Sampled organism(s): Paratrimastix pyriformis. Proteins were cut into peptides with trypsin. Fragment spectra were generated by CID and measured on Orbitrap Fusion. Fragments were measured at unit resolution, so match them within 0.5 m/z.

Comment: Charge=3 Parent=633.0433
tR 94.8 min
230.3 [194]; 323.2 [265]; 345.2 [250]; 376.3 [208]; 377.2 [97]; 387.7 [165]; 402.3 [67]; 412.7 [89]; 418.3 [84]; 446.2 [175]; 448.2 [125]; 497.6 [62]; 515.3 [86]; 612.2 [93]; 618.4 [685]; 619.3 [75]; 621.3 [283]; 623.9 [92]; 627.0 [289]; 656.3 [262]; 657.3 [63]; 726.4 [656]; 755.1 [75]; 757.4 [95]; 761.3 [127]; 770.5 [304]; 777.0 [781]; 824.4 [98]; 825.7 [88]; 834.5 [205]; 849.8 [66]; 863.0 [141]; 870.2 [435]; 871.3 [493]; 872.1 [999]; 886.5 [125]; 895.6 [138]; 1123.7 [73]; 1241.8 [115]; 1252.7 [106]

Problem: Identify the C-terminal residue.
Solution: Lysine (K)

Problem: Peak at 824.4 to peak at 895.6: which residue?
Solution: The distance between the peaks is 71.2, which fits the residue mass of alanine (A), 71.0.

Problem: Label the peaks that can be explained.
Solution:
376.3 y1 +K[TMT6plex]
323.2 y3++ +LR
387.7 y4++ +E
1241.8 y9
621.3 y9++
726.4 y11++ +PL
777.0 y12++ +T
345.2 b1 +[TMT6plex]-D
446.2 b2 +T
656.3 b4 +PL
824.4 b6 +PA
412.7 b6++
895.6 b7 +A
448.2 b7++
497.6 b8++ +V
1123.7 b9 +E
1252.7 b10 +E
627.0 b10++
761.3 b12++ +LR
757.4 y4-NH3
886.5 y5-NH3
418.3 a2
515.3 a3 or y2-NH3
657.3 b4 isotope

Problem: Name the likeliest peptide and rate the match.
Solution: [TMT6plex]-DTPLPAAVEELRK[TMT6plex] 99%

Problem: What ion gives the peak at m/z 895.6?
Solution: Identity of m/z 895.6: b7 - the first 7 residues (DTPLPAA), charge 1+.

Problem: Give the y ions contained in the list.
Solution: y1, y3, y4, y9, y11 and y12.

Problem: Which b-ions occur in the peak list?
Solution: b1, b2, b4, b6, b7, b8, b9, b10 and b12.

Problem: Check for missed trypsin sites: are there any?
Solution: 1: after R12.